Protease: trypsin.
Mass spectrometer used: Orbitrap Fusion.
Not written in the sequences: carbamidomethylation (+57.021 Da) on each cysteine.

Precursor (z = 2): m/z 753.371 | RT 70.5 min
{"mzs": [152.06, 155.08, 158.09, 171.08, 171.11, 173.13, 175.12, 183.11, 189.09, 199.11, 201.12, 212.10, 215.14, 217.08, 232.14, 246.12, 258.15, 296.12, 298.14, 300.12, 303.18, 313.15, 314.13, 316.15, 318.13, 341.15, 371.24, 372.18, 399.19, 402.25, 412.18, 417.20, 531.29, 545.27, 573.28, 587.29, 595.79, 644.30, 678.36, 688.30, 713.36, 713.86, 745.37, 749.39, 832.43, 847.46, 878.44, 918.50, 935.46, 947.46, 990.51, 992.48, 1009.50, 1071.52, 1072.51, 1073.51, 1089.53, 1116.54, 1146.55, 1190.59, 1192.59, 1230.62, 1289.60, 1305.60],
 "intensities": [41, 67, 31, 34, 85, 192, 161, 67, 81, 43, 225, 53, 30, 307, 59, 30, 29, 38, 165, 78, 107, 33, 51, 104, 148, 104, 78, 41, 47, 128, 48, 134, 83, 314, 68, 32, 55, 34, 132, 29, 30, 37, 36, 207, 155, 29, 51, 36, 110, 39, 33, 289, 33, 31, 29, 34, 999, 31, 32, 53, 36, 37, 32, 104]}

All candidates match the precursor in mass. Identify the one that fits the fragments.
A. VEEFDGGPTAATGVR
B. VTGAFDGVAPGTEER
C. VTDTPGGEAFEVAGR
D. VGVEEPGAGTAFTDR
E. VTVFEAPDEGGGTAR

Answer: C
Match counts for b and y ions: 1 for A, 5 for B, 17 for C, 2 for D and 3 for E.

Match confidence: 90%
Peak labels:
  155.08 internal-PG
  158.09 y1-NH3
  171.11 internal-VA
  173.13 a2
  175.12 y1
  183.11 b2-H2O
  189.09 internal-TD-CO
  199.11 internal-TP
  201.12 b2
  212.10 internal-PGG
  217.08 internal-TD
  232.14 y2
  296.12 internal-DTP-H2O
  298.14 b3-H2O
  300.12 internal-TDT-H2O
  303.18 y3
  313.15 internal-TPGG
  314.13 internal-DTP
  316.15 b3
  318.13 internal-TDT
  341.15 internal-PGGE
  399.19 b4-H2O
  402.25 y4
  412.18 internal-PGGEA
  417.20 b4
  531.29 y5
  545.27 y11++
  595.79 y12++
  644.30 y13-H2O++
  678.36 y6
  749.39 y7
  878.44 y8
  935.46 y9
  992.48 y10
  1071.52 y11-H2O
  1072.51 y11-NH3
  1089.53 y11
  1305.60 y13